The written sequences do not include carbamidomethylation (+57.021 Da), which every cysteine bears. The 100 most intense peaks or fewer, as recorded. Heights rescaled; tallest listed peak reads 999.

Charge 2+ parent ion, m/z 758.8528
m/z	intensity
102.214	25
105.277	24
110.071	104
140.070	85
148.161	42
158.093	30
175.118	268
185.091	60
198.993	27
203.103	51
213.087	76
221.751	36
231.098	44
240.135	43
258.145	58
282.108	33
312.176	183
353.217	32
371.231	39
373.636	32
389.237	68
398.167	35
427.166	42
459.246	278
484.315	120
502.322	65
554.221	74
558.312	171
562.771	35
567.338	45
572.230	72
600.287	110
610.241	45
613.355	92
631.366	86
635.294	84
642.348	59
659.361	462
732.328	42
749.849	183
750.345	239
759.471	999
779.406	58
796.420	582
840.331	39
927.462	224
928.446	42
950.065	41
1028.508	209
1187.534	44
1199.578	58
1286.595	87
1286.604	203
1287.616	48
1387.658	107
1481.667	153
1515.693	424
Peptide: ETSGNTMHTVFHR
Confidence: 0.99
Also possible: n/a
PTMs: none | Molecular formula: C63H97N21O21S | Error: +1.4 ppm | Explained intensity: 55% | Backbone bonds with an ion: 11 of 12 | Observed mass: 1515.691 Da
Annotated peaks:
175.118,y1
312.176,y2
459.246,y3
558.312,y4
659.361,y5
796.420,y6
927.462,y7
1028.508,y8
1199.578,y10
600.287,y10++
1286.604,y11
1387.658,y12
231.098,b2
158.093,y1-NH3
562.771,y9-H2O++
635.294,y11-NH3++
213.087,b2-H2O
572.230,b6-H2O
840.331,b8-H2O
203.103,a2
749.849,p-H2O++
750.345,p-NH3++
110.071,immonium H
1287.616,y11 13C

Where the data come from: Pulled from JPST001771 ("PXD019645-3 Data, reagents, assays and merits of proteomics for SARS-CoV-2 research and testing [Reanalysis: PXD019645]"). Recorded for this sample: material: cells. The protease here was trypsin. Analysis was carried out on Orbitrap Fusion Lumos.